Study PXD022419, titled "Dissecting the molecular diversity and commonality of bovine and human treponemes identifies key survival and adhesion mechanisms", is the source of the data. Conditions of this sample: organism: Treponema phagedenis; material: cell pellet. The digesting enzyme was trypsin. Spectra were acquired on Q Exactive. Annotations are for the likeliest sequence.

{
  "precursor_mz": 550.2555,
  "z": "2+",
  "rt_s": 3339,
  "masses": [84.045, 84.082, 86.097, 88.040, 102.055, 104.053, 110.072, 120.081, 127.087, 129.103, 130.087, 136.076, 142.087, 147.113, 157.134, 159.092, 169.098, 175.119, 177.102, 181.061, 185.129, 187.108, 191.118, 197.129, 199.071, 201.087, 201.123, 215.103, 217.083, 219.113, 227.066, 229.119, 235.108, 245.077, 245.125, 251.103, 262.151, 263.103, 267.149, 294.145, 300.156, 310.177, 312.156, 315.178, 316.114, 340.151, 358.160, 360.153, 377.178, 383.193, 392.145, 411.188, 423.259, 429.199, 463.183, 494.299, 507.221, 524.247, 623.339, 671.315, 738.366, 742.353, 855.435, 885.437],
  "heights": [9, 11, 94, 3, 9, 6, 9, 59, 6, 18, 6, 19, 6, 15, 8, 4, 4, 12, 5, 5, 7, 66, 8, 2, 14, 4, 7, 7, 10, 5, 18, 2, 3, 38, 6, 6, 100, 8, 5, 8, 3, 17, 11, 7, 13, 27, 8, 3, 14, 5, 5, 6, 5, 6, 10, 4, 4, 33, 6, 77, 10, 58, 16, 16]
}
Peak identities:
imm E-H2O	84.045
imm L/I	86.097
imm D	88.040
a1+	102.055
imm F	120.081
int(LA-CO)	157.134
y1+	175.119
int(LA)	185.129
int(AF-CO)	191.118
int(DL-CO)	201.123
a2+	217.083
int(AF)	219.113
b2-H2O+	227.066
int(DL)	229.119
int(FD-CO)	235.108
b2+	245.077
y2-NH3+	245.125
y2+	262.151
int(FD)	263.103
int(DLA)	300.156
b3-H2O+	340.151
b3+	358.160
y3-NH3+	360.153
y3+	377.178
b4-H2O+	411.188
b4+	429.199
y4-NH3+	507.221
y4+	524.247
y5+	671.315
y6+	742.353
y7+	855.435
Rank 1: EDLAFFDSR
Match confidence: 99%
Other possibilities: -
Chemical formula: C49H70N12O17; Matched intensity: 66%; Bonds covered: 7 of 8; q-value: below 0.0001; From protein: Asparagine--tRNA ligase (asnS, A0AAE6M6Y3); Residues the ladder does not order: E1-D2